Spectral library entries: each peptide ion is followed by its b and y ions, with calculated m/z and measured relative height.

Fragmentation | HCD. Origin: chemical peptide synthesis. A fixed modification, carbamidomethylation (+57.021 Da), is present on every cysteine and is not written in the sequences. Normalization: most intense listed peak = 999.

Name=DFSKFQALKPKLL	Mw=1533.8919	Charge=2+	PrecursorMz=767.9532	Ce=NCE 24
470.334   888 [y4]
593.390   111 [y10^2]
598.429   333 [y5]
625.298   111 [b5]
636.906   333 [y11^2]
645.864   444 [b11^2]
702.406   999 [b12^2]
710.440   333 [y12^2]
753.357   222 [b6]
782.550   222 [y7]
824.394   111 [b7]
910.608   111 [y8]
937.478   333 [b8]
1057.677   333 [y9]
1065.573   444 [b9]

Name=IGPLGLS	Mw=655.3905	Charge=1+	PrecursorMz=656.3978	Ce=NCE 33
171.113   80 [b2]
268.166   999 [b3]
276.155   40 [y3]
381.250   420 [b4]
389.239   30 [y4]
438.271   799 [b5]
486.292   609 [y5]
543.314   260 [y6]
551.355   300 [b6]

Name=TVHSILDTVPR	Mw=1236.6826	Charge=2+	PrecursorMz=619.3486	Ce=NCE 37
175.119   80 [y1]
201.123   60 [b2]
272.172   170 [y2]
338.182   350 [b3]
371.240   50 [y3]
425.214   90 [b4]
472.288   629 [y4]
519.291   370 [y9^2]
538.298   20 [b5]
587.315   180 [y5]
700.399   380 [y6]
766.409   40 [b7]
813.483   440 [y7]
900.515   999 [y8]
1037.574   250 [y9]

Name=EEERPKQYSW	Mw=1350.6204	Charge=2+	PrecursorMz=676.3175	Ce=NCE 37
205.097   999 [y1]
259.092   160 [b2]
292.129   809 [y2]
449.225   150 [b7^2]
530.757   80 [b8^2]
544.236   599 [b4]
574.273   80 [b9^2]
769.384   569 [b6]
897.442   559 [b7]
1060.506   170 [b8]
1093.542   130 [y8]
1147.538   130 [b9]